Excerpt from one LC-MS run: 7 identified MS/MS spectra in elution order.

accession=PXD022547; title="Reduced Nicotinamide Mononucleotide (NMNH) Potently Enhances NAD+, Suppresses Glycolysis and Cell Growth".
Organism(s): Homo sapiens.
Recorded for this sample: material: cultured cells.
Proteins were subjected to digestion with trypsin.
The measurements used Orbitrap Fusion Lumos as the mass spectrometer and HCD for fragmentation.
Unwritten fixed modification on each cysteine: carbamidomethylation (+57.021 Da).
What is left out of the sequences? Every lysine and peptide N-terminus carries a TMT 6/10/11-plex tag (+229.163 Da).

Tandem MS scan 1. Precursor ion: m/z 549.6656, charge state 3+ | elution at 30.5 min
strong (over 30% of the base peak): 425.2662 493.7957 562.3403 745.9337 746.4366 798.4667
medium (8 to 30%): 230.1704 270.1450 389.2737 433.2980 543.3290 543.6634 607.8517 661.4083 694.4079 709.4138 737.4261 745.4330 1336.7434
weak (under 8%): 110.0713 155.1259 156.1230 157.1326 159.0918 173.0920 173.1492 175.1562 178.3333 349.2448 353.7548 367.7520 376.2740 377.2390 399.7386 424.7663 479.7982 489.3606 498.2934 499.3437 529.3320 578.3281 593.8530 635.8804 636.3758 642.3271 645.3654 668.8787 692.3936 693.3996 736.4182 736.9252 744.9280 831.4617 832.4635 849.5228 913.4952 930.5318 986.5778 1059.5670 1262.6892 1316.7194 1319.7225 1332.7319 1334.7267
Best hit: FKDHVEGK
ID confidence: high, 99%
Elemental formula: C67[13C]12H126N15[15N]3O19
Intensity explained: 50%
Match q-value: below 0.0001
Protein match: Puromycin-sensitive aminopeptidase (NPEPPS, P55786)
Species: Homo sapiens
Measured neutral mass: 1645.975 Da
Fragment matches:
| m/z | ion |
|---|---|
| 110.07 | Imm-H |
| 230.17 | whole tag |
| 349.24 | a1 |
| 367.75 | b2^2+ |
| 376.27 | y1 |
| 377.24 | b1 |
| 399.74 | y5^2+ |
| 425.27 | b3^2+ |
| 433.30 | y2 |
| 493.80 | b4^2+ |
| 543.33 | b5^2+ |
| 543.66 | precursor-18^3+ |
| 562.34 | y3 |
| 607.85 | b6^2+ |
| 635.88 | y7^2+ |
| 661.41 | y4 |
| 798.47 | y5 |
| 849.52 | b3 |
| 913.50 | y6 |
| 986.58 | b4 |

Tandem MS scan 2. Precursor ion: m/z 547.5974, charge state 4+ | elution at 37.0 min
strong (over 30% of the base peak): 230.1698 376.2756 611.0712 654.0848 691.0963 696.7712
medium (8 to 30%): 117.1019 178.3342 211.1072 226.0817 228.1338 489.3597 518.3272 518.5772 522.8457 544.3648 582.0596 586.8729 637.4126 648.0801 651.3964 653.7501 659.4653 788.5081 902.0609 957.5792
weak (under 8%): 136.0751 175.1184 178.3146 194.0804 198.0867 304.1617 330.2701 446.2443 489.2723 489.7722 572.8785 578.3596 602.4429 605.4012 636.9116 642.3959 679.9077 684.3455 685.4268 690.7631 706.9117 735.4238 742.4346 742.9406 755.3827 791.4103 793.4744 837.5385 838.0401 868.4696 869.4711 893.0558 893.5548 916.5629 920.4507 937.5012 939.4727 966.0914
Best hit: SKNDLSQLQLLIK
ID confidence: fairly high, 90%
Elemental formula: C90[13C]12H178N21[15N]3O27
Intensity explained: 15%
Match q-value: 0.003
Protein match: Swi5-dependent recombination DNA repair protein 1 homolog (SFR1, Q86XK3)
Species: Homo sapiens
Measured neutral mass: 2186.360 Da
Fragment matches:
| m/z | ion |
|---|---|
| 230.17 | whole tag |
| 376.28 | y1 |
| 489.36 | y2 |
| 602.44 | y3 |
| 788.51 | b3 |
| 793.47 | b10^2+ |

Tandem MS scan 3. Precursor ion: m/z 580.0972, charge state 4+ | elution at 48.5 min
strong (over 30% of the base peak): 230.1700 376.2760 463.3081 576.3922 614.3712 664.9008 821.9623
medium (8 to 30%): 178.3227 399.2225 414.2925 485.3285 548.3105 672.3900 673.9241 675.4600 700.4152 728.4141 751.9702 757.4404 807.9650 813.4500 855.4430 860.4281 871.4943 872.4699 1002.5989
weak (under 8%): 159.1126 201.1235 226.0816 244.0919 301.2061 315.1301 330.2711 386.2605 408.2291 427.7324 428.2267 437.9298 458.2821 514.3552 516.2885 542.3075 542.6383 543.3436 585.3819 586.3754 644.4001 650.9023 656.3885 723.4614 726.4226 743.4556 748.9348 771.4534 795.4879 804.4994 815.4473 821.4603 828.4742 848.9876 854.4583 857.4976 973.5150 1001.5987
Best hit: ALAENSGVKANEVISK
ID confidence: high, 99%
Elemental formula: C93[13C]12H180N23[15N]3O31
Intensity explained: 78%
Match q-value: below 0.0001
Protein match: T-complex protein 1 subunit theta (CCT8, P50990)
Species: Homo sapiens
Measured neutral mass: 2316.360 Da
Fragment matches:
| m/z | ion |
|---|---|
| 201.12 | internal IS |
| 226.08 | internal EN-18 |
| 230.17 | whole tag |
| 244.09 | internal EN |
| 301.21 | b1 |
| 315.13 | internal AEN |
| 376.28 | y1 |
| 414.29 | b2 |
| 463.31 | y2 |
| 485.33 | b3 |
| 514.36 | internal GVK |
| 543.34 | internal KAN |
| 576.39 | y3 |
| 586.38 | a4 |
| 614.37 | b4 |
| 656.39 | b9-17^2+ |
| 664.90 | b9^2+ |
| 672.39 | internal KANE |
| 673.92 | y8^2+ |
| 675.46 | y4 |
| 700.42 | b10^2+ |
| 723.46 | y9^2+ |
| 728.41 | b5 |
| 743.46 | y10-17^2+ |
| 748.93 | b11-17^2+ |
| 751.97 | y10^2+ |
| 757.44 | b11^2+ |
| 795.49 | y11^2+ |
| 804.50 | y5 |
| 813.45 | b12-17^2+ |
| 815.45 | b6 |
| 821.96 | b12^2+ |
| 854.46 | b7-18 |
| 855.44 | b7-17 |
| 871.49 | b13^2+ |
| 872.47 | b7 |

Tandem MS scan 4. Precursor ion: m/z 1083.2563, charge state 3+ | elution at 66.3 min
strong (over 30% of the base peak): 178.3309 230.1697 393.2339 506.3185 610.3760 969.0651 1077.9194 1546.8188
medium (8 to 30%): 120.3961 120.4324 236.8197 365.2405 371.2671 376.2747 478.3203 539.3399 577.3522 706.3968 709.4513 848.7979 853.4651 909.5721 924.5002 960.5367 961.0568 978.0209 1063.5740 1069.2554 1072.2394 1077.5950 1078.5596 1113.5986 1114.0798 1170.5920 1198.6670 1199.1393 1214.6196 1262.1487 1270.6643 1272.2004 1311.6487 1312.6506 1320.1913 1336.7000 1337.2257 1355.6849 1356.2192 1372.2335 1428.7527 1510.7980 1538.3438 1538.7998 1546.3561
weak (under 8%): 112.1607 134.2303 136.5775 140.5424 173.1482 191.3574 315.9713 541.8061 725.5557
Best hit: YLAEFATGNDRKEAAENSLVAYK
ID confidence: high, 99%
Elemental formula: C137[13C]12H234N33[15N]3O44
Intensity explained: 36%
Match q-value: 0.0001
Protein match: 14-3-3 protein epsilon (YWHAE, P62258)
Species: Homo sapiens
Measured neutral mass: 3246.747 Da
Fragment matches:
| m/z | ion |
|---|---|
| 230.17 | whole tag |
| 365.24 | a1 |
| 376.27 | y1 |
| 393.23 | b1 |
| 478.32 | a2 |
| 506.32 | b2 |
| 539.34 | y2 |
| 577.35 | b3 |
| 610.38 | y3 |
| 706.40 | b4 |
| 709.45 | y4 |
| 853.47 | b5 |
| 924.50 | b6 |
| 969.07 | y13^2+ |
| 1311.65 | b10 |
| 1312.65 | b10 isotope |

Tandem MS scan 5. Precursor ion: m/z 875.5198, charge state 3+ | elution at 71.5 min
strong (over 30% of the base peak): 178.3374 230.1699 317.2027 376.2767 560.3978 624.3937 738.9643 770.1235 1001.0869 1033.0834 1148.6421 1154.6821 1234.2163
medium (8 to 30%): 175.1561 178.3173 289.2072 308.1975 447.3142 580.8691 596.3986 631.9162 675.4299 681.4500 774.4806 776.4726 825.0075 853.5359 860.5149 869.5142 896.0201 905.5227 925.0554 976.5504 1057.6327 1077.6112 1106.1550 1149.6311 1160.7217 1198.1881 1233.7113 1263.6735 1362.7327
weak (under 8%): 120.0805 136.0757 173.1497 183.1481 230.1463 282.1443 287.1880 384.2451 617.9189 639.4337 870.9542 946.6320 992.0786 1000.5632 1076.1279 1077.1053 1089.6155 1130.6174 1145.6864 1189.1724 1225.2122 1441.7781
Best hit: SPPIPLAKVDATAETDLAK
ID confidence: high, 99%
Elemental formula: C110[13C]12H205N24[15N]3O35
Intensity explained: 76%
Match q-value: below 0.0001
Protein match: Protein disulfide-isomerase A4 (PDIA4, P13667)
Species: Homo sapiens
Measured neutral mass: 2623.538 Da
Fragment matches:
| m/z | ion |
|---|---|
| 230.17 | whole tag |
| 289.21 | a1 |
| 308.20 | internal PPI |
| 317.20 | b1 |
| 376.28 | y1 |
| 447.31 | y2 |
| 560.40 | y3 |
| 596.40 | a4 |
| 624.39 | b4 |
| 631.92 | b8^2+ |
| 675.43 | y4 |
| 681.45 | b9^2+ |
| 738.96 | b10^2+ |
| 770.12 | y18^3+ |
| 774.48 | b11^2+ |
| 776.47 | y5 |
| 825.01 | b12^2+ |
| 853.54 | internal PLAKVD |
| 869.51 | precursor-18^3+ |
| 896.02 | y13^2+ |
| 905.52 | y6 |
| 925.06 | b14^2+ |
| 976.55 | y7 |
| 992.08 | y15-18^2+ |
| 1001.09 | y15^2+ |
| 1033.08 | b16^2+ |
| 1057.63 | y16^2+ |
| 1106.16 | y17^2+ |
| 1130.62 | y9-18 |
| 1145.69 | y18-18^2+ |
| 1148.64 | y9 |
| 1154.68 | y18^2+ |
| 1263.67 | y10 |
| 1362.73 | y11 |

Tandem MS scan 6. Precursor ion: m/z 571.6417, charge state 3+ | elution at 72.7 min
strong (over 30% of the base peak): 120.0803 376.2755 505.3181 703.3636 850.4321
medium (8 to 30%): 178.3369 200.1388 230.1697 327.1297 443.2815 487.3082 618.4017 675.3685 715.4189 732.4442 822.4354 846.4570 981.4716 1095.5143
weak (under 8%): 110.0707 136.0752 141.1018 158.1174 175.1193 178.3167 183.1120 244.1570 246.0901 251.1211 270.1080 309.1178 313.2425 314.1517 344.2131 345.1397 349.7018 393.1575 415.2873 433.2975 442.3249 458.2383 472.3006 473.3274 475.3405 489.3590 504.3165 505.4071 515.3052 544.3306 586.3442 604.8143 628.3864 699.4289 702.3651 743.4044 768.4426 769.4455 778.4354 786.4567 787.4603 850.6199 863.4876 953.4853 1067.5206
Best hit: NVEMFMNIEK
ID confidence: high, 99%
Elemental formula: C70[13C]8H127N15[15N]2O21S2
Intensity explained: 78%
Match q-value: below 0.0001
Protein match: SWI/SNF complex subunit SMARCC1 (SMARCC1, Q92922)
Species: Homo sapiens
Measured neutral mass: 1711.903 Da
Fragment matches:
| m/z | ion |
|---|---|
| 120.08 | Imm-F |
| 230.17 | whole tag |
| 244.16 | y2-18^2+ |
| 246.09 | internal MN |
| 344.21 | b1 |
| 376.28 | y1 |
| 393.16 | internal FMN |
| 415.29 | a2 |
| 443.28 | b2 |
| 487.31 | y2-18 |
| 505.32 | y2 |
| 544.33 | a3 |
| 618.40 | y3 |
| 675.37 | a4 |
| 703.36 | b4 |
| 715.42 | y4-17 |
| 732.44 | y4 |
| 822.44 | a5 |
| 846.46 | y5-17 |
| 850.43 | b5 |
| 863.49 | y5 |
| 981.47 | b6 |
| 1067.52 | a7 |
| 1095.51 | b7 |

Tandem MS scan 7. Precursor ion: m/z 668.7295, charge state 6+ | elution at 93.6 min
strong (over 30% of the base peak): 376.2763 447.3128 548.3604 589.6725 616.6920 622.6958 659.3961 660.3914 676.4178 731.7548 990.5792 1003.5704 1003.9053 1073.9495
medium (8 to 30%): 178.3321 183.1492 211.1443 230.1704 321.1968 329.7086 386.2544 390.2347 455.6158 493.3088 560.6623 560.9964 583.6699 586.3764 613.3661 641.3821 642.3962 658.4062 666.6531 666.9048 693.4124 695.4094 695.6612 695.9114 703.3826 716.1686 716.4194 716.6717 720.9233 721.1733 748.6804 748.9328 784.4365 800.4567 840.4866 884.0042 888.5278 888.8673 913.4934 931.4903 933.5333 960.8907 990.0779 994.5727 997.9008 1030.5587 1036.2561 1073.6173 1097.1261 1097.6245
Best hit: VAIEHLDKISDSVLVDIKDTEPLIQTAK
ID confidence: high, 99%
Elemental formula: C169[13C]16H312N38[15N]4O54
Intensity explained: 74%
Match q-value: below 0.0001
Protein match: T-complex protein 1 subunit epsilon (CCT5, P48643)
Species: Homo sapiens
Measured neutral mass: 4006.333 Da
Fragment matches:
| m/z | ion |
|---|---|
| 183.15 | internal PL-28 |
| 211.14 | internal PL |
| 230.17 | whole tag |
| 329.71 | y4-18^2+ |
| 376.28 | y1 |
| 386.25 | y5-18^2+ |
| 390.23 | b5^2+ |
| 447.31 | y2 |
| 455.62 | b8^3+ |
| 493.31 | b9^3+ |
| 548.36 | y3 |
| 560.66 | b11^3+ |
| 561.00 | b11^3+ isotope |
| 586.38 | internal LDK |
| 589.67 | b12^3+ |
| 622.70 | b13^3+ |
| 642.40 | b4 |
| 658.41 | y4-18 |
| 659.40 | y4-17 |
| 660.39 | b14^3+ |
| 676.42 | y4 |
| 693.41 | b15^3+ |
| 703.38 | internal KDTE |
| 731.75 | b16^3+ |
| 840.49 | b11^2+ |
| 884.00 | b12^2+ |
| 888.53 | b18^3+ |
| 888.87 | b18^3+ isotope |
| 933.53 | b13^2+ |
| 990.08 | b14^2+ |
| 990.58 | b14^2+ isotope |
| 1003.57 | b21^3+ |
| 1003.91 | b21^3+ isotope |
| 1073.62 | b23^3+ |
| 1073.95 | b23^3+ isotope |
| 1097.13 | b16^2+ |
| 1097.62 | b16^2+ isotope |